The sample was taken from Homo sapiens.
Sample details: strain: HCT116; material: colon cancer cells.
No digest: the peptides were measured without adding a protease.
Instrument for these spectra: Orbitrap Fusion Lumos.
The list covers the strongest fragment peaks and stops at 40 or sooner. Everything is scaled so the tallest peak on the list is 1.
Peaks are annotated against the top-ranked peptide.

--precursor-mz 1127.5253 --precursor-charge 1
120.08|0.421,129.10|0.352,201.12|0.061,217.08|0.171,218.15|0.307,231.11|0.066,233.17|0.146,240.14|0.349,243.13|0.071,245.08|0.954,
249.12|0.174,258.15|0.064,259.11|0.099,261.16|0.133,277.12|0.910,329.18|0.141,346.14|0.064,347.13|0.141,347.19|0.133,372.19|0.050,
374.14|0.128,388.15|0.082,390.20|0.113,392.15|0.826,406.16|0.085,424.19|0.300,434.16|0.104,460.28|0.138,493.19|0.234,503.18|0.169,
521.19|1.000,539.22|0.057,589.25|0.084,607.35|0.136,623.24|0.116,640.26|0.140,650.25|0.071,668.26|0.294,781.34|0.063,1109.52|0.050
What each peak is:
immonium F	120.08
a2	217.08
y2	218.15
internal-FL-CO	233.17
internal-EK-H2O	240.14
internal-LE	243.13
b2	245.08
internal-EF-CO	249.12
internal-EK	258.15
internal-EF-H2O	259.11
internal-FL	261.16
internal-EF	277.12
y3-H2O	329.18
y3	347.19
internal-EFL-H2O	372.19
internal-EFE-H2O	388.15
internal-EFL	390.20
b3	392.15
internal-EFE	406.16
internal-FEF	424.19
y4	460.28
a4	493.19
b4-H2O	503.18
b4	521.19
y5	607.35
a5	640.26
b5-H2O	650.25
b5	668.26
b6	781.34
precursor-H2O	1109.52
Assignment: DEFEFLEKA
Estimated confidence: very high, 99%
Modified residues: none
Theoretical neutral mass: 1126.5183 Da
Precursor error: -0.2 ppm
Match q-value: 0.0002
Protein's organism: Homo sapiens
Neutral mass: 1126.518 Da